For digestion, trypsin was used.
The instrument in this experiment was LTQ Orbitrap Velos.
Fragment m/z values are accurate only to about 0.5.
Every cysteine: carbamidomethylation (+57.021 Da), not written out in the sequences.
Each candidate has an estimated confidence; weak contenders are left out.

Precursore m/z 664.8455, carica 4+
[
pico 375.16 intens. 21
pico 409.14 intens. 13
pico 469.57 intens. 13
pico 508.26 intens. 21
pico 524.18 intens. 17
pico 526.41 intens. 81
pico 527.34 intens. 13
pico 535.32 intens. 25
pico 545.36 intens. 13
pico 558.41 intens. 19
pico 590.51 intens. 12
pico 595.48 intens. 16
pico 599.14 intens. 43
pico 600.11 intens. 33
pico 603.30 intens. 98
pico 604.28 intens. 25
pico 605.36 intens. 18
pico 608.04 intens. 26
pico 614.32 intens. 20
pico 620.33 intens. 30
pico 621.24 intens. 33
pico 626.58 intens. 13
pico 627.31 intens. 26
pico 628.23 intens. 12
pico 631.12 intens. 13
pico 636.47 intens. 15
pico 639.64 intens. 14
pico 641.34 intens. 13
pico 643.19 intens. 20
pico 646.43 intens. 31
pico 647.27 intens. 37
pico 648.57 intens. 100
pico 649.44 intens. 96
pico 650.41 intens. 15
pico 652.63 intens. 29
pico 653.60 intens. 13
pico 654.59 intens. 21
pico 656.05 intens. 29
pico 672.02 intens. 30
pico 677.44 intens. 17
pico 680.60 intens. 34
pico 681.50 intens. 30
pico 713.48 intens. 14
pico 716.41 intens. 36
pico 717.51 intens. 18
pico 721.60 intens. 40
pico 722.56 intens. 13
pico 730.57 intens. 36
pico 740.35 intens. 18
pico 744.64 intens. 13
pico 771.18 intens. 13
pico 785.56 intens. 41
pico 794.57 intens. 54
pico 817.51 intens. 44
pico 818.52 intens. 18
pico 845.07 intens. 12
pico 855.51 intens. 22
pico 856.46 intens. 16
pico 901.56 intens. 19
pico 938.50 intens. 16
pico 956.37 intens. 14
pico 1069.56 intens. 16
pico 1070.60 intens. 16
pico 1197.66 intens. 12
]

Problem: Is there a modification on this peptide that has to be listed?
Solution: No, none.

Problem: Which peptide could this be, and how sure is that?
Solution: VLAQDNTLTIQVGANDGETIDIDLK (prob. 0.99)

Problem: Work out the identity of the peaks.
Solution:
* 603.30 = y(5)
* 794.57 = y(15)^2+
* 817.51 = y(7)
* 716.41 = y(6)
* 730.57 = y(14)^2+
* 680.60 = y(13)^2+
* 652.63 = y(12)^2+
* 604.28 = y(5) isotope
* 855.51 = b(8)
* 375.16 = y(3)
* 901.56 = y(17)^2+
* 818.52 = y(7) isotope
* 717.51 = y(6) isotope
* 677.44 = b(13)^2+
* 938.50 = b(9)-H2O
* 1069.56 = b(10)
* 956.37 = b(9)
* 641.34 = b(6)
* 1197.66 = b(11)